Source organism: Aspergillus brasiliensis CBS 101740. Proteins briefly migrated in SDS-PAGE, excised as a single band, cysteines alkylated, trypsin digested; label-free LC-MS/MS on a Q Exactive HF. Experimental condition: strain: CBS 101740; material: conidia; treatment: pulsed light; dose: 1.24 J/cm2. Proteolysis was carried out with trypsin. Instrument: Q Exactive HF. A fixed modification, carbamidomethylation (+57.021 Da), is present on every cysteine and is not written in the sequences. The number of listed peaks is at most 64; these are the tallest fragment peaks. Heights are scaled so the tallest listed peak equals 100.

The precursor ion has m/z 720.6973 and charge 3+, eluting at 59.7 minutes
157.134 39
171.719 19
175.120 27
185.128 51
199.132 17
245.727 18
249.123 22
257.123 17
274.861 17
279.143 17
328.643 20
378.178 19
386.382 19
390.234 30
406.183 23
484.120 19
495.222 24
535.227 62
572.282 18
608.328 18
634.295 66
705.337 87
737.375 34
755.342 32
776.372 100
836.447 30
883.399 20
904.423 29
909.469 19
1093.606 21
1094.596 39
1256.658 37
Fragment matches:
175.12,y1 +R
406.18,y3 +CA
535.23,y4 +E
634.30,y5 +V
705.34,y6 +A
776.37,y7 +A
904.42,y8 +Q
185.13,b2 +LA
1093.61,b10
1256.66,b11 +Y
157.13,a2
495.22,HLED internal
Sequences that fit:
- LATTLVHLEDYQAAVECAR 99%
Intensity explained: 56%
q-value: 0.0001
Protein match: Clathrin heavy chain (ASPBRDRAFT_75887, A0A1L9UI58)